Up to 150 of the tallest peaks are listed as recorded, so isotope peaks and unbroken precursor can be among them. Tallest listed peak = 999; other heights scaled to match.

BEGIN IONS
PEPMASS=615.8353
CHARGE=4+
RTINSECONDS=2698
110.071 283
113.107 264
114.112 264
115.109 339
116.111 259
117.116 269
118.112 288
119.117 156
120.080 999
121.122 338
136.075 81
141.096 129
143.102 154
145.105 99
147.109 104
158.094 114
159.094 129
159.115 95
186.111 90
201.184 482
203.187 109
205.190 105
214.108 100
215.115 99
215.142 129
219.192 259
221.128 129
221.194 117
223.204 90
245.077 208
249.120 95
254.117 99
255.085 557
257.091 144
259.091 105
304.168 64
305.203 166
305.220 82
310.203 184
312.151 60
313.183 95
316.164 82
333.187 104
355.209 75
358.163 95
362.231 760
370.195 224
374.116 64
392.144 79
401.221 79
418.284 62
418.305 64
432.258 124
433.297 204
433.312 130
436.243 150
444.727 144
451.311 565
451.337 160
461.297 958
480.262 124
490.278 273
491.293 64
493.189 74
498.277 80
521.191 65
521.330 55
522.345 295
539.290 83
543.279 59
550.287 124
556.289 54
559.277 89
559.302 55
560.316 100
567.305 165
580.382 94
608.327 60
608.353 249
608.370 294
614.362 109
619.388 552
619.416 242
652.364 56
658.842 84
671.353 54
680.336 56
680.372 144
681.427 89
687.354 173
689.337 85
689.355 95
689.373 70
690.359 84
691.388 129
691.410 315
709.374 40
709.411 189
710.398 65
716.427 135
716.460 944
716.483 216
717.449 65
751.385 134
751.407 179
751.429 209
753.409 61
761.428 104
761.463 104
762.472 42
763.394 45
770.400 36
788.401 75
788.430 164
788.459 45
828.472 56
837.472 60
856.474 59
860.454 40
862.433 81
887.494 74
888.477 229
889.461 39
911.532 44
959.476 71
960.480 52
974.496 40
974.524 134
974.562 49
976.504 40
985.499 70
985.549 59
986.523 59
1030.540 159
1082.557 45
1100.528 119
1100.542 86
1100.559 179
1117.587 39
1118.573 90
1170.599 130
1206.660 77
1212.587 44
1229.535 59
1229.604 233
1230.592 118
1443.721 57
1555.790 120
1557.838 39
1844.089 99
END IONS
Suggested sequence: [iTRAQ8plex]-GVFTFEDEITSTLPPAK[iTRAQ8plex]
Confidence: 0.99
Elemental formula: C99[13C]14H178N24[15N]2O34 | Precursor mass error: -11.7 ppm | Precursor neutral mass: 2459.312 Da
Assignments: 113.107 reporter | 114.112 reporter | 115.109 reporter | 116.111 reporter | 117.116 reporter | 118.112 reporter | 119.117 reporter | 121.122 reporter | 310.203 y3++ | 362.231 b1 | 374.116 int(EDE) | 392.144 int(FED) | 433.312 a2 | 451.311 y1 | 461.297 b2 | 493.189 int(TFED) | 522.345 y2 | 580.382 a3 | 608.370 b3 | 619.416 y3 | 691.410 b4-H2O | 709.411 b4 | 716.460 y4 | 856.474 b5 | 1082.557 b7-H2O | 1100.559 b7 | 1229.604 b8 | 1443.721 b10

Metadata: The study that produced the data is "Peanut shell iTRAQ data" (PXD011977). The sample was sourced from Arachis hypogaea. Sample conditions: run type: fraction series; material: shell; extract: high-pH reversed-phase peptide fraction; itraq channels: mixed treatment conditions. Enzyme: trypsin. Instrument used: TripleTOF 5600.